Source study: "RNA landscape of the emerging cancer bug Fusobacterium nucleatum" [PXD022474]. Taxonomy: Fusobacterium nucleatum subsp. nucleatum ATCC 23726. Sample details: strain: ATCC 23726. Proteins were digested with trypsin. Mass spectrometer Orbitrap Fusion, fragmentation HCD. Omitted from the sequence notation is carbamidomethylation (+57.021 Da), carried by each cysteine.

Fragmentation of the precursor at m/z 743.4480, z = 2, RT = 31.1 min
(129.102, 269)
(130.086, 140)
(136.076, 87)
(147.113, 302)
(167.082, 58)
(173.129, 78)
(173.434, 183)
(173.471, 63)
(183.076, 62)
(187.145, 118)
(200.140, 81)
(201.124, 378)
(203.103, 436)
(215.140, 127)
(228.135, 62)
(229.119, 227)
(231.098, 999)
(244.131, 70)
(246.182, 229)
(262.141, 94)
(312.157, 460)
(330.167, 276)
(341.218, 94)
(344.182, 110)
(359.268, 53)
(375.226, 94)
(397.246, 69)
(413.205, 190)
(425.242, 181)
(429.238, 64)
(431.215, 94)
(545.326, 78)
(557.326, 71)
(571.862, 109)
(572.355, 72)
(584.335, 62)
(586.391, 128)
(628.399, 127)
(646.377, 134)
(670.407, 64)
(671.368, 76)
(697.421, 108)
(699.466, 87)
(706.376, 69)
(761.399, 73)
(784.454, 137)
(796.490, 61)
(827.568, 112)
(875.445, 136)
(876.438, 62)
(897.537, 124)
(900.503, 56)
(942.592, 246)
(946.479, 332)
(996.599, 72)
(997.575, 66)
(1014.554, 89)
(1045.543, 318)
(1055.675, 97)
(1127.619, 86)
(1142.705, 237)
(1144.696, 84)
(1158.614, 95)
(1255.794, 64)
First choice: TEISIDKINLLVK 0.99
Modifications: none; Chemical formula: C67H120N16O21; Error: +0.0 ppm; Share of listed intensity explained: 64%; Observed mass: 1484.881 Da; Residues the ladder does not order: T1-E2
Assigned peaks: y1 147.11 | y2 246.18 | y3 359.27 | y5 586.39 | y6 699.47 | y7 827.57 | y8 942.59 | y9 1055.68 | y10 1142.71 | y10^2 571.86 | y11 1255.79 | y11^2 628.40 | b2 231.10 | b3 344.18 | b4 431.22 | b8 900.50 | b9 1014.55 | b10 1127.62 | b12^2 670.41 | y1-H2O 129.10 | y1-NH3 130.09 | b4-H2O 413.21 | a2 203.10 | internal-IS-CO 173.13 | internal-IN-CO 200.14 | internal-IS 201.12 | internal-IN 228.14 | internal-ID 229.12 | internal-DK 244.13 | internal-EIS-H2O 312.16 | internal-EIS 330.17 | internal-INL 341.22